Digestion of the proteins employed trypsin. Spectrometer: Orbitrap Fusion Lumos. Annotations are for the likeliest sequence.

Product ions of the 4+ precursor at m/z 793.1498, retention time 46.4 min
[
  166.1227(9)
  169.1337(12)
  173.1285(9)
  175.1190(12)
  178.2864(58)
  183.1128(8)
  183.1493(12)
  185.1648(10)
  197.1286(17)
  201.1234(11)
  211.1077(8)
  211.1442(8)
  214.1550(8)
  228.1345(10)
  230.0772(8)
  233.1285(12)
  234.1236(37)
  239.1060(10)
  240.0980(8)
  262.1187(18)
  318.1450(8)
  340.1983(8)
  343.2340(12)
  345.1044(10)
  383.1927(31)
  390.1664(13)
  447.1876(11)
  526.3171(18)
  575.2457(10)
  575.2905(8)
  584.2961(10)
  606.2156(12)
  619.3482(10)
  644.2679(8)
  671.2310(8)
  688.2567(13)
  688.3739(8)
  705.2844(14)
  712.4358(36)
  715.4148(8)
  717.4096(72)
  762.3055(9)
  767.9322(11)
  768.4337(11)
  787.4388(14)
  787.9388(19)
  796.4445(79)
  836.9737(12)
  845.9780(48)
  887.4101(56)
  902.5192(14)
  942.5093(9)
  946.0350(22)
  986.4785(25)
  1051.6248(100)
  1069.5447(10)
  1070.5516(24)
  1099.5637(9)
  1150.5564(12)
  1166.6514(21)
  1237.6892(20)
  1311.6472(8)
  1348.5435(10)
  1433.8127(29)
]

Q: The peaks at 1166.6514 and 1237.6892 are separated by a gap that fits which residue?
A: The separation is 71.0378, consistent with alanine (A) at residue mass 71.0371.

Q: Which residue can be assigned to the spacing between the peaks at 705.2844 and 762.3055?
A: Spacing 57.0211 -> glycine (G), residue mass 57.0215.

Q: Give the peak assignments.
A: y1 (175.12), y6 (712.44), y9 (1051.62), y9^2+ (526.32), y10 (1166.65), y11 (1237.69), y11^2+ (619.35), y13 (1433.81), y13^2+ (717.41), y14^2+ (767.93), y15^2+ (796.44), y16^2+ (845.98), y17^2+ (902.52), y18^2+ (946.04), b2 (262.12), b5 (606.22), b6 (705.28), b7 (762.31), y15-H2O^2+ (787.44), y16-H2O^2+ (836.97), b6-NH3 (688.26), b12-H2O (1348.54), a2 (234.12), PV-CO internal (169.13), SL-CO internal (173.13), SL-H2O internal (183.11), PL-CO internal (183.15), PV internal (197.13), SL internal (201.12), PL internal (211.14), ND internal (230.08), GPY internal (318.15), PNK internal (340.20), NDD internal (345.10), PVAD internal (383.19), PYE internal (390.17), GPYE internal (447.19), y14^2+ isotope (768.43), y15-H2O^2+ isotope (787.94)

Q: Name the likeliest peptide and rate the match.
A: NFNDDVGPYEQSLVGTPVADPNKPLEVVR (0.99)

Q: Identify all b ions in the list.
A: b2, b5, b6 and b7.